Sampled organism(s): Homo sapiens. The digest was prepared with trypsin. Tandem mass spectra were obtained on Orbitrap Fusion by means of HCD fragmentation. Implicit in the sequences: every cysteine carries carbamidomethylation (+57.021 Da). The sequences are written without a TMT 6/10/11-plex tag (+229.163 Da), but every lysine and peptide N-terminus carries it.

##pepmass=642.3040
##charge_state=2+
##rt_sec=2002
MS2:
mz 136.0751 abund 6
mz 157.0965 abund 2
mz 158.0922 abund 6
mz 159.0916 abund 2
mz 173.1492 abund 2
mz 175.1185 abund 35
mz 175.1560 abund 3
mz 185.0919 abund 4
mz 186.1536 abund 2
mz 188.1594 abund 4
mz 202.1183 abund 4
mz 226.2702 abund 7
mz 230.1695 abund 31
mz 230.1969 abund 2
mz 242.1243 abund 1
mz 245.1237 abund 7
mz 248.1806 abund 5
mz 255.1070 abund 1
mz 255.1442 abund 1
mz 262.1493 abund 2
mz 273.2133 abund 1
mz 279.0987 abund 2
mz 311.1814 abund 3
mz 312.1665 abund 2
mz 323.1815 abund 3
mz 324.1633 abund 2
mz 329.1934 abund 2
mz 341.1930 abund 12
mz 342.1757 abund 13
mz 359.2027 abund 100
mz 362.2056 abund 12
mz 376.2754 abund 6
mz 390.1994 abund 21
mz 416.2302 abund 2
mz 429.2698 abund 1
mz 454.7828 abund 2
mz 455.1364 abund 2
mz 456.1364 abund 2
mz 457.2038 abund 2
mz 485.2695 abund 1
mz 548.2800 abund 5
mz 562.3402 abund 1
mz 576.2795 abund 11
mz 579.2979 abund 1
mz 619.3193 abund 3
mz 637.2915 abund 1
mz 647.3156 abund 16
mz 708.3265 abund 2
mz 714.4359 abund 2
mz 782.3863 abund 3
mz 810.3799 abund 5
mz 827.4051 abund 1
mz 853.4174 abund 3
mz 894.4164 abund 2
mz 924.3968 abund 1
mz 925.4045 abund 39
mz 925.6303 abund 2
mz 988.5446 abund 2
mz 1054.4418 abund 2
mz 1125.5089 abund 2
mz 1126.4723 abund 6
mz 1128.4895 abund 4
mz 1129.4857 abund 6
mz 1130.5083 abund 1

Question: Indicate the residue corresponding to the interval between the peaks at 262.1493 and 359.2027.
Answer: Observed 97.0534, residue mass 97.0528, matched to proline (P).

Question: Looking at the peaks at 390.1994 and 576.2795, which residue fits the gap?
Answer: Gap of 186.0801 observed, consistent with residue mass 186.0793 for tryptophan (W).

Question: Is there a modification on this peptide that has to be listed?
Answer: The answer is no.

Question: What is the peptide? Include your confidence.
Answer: CWAYDPSR
Conf.: 99%
Could also be: none found

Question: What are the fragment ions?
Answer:
175.1185	y1
262.1493	y2
359.2027	y3
637.2915	y5
708.3265	y6
894.4164	y7
390.1994	b1
576.2795	b2
647.3156	b3
810.3799	b4
925.4045	b5
158.0922	y1-NH3
245.1237	y2-NH3
341.1930	y3-H2O
342.1757	y3-NH3
457.2038	y4-NH3
362.2056	a1
548.2800	a2
619.3193	a3
782.3863	a4
157.0965	internal PS-CO
185.0919	internal PS
279.0987	internal YD
136.0751	Y immonium
159.0916	W immonium
230.1695	intact tag

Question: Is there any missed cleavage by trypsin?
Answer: No.